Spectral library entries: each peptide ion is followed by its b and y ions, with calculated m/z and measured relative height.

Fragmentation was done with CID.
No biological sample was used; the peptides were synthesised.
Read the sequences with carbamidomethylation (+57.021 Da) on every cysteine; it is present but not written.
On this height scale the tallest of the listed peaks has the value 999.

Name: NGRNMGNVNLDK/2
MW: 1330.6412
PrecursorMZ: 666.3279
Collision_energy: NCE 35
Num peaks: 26
262.14 372 y2
328.17 96 b3
372.66 38 b7²⁺
375.22 322 y3
380.20 26 y7²⁺
422.20 101 b8²⁺
442.22 132 b4
479.22 156 b9²⁺
489.27 368 y4
535.76 343 b10²⁺
573.26 316 b5
580.80 129 y10²⁺
588.34 250 y5
593.28 167 b11²⁺
609.31 775 y11²⁺
630.28 275 b6
702.38 84 y6
744.32 373 b7
759.40 279 y7
843.39 772 b8
890.44 131 y8
957.43 999 b9
1004.48 154 y9
1070.52 819 b10
1160.58 7 y10
1185.54 935 b11

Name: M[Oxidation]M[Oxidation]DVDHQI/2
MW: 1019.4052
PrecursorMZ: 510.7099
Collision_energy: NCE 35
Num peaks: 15
256.63 1 y4²⁺
260.16 56 y2
295.08 114 b2
306.16 5 y5²⁺
381.13 70 b6²⁺
397.22 100 y3
410.11 81 b3
437.19 34 y7²⁺
445.16 999 b7²⁺
611.31 194 y5
624.20 77 b5
726.34 316 y6
761.26 191 b6
873.38 22 y7
889.32 26 b7

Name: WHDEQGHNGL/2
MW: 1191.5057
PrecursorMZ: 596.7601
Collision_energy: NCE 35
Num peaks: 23
189.12 7 y2
249.13 2 y5²⁺
303.17 82 y3
313.16 4 y6²⁺
324.15 867 b2
377.15 12 b6²⁺
435.19 8 y8²⁺
439.17 149 b3
440.23 91 y4
445.68 93 b7²⁺
497.25 189 y5
502.70 630 b8²⁺
503.72 535 y9²⁺
531.21 518 b9²⁺
568.22 178 b4
625.31 91 y6
696.27 140 b5
753.30 66 b6
754.35 175 y7
869.37 999 y8
890.35 299 b7
1004.40 9 b8
1006.43 60 y9

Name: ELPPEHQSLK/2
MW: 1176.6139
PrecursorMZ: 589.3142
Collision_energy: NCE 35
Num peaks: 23
243.13 7 b2
260.20 5 y2
306.68 1 y5²⁺
340.19 5 b3
347.23 3 y3
371.20 3 y6²⁺
419.72 7 y7²⁺
437.24 3 b4
459.72 25 b8²⁺
468.25 999 y8²⁺
475.29 6 y4
516.26 7 b9²⁺
524.79 38 y9²⁺
566.28 24 b5
612.35 6 y5
703.34 6 b6
741.39 1 y6
831.40 1 b7
838.44 38 y7
918.43 2 b8
935.49 68 y8
1031.52 11 b9
1048.58 4 y9

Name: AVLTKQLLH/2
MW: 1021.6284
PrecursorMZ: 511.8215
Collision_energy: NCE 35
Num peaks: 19
156.08 339 y1
171.11 88 b2
257.17 8 b5²⁺
269.16 98 y2
284.20 54 b3
319.70 19 y5²⁺
321.20 1 b6²⁺
370.23 143 y6²⁺
377.74 11 b7²⁺
382.24 49 y3
385.24 82 b4
426.77 999 y7²⁺
476.30 94 y8²⁺
638.40 180 y5
641.40 37 b6
739.45 306 y6
754.48 83 b7
852.53 230 y7
867.57 474 b8

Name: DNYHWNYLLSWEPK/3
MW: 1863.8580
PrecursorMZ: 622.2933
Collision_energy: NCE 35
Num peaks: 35
187.11 22 y3²⁺
230.08 8 b2
244.17 63 y2
280.15 14 y4²⁺
323.66 42 y5²⁺
373.21 48 y3
380.21 179 y6²⁺
393.14 15 b3
415.66 17 b6²⁺
436.75 59 y7²⁺
497.20 344 b7²⁺
518.28 60 y8²⁺
530.20 67 b4
553.74 999 b8²⁺
559.29 272 y4
575.30 59 y9²⁺
610.28 985 b9²⁺
646.32 868 y5
653.80 232 b10²⁺
668.34 14 y10²⁺
716.28 22 b5
736.87 28 y11²⁺
746.84 30 b11²⁺
759.40 947 y6
811.36 97 b12²⁺
818.40 58 y12²⁺
830.32 42 b6
859.88 27 b13²⁺
872.49 143 y7
875.42 26 y13²⁺
993.38 232 b7
1035.55 10 y8
1106.47 200 b8
1219.55 18 b9
1472.73 1 y11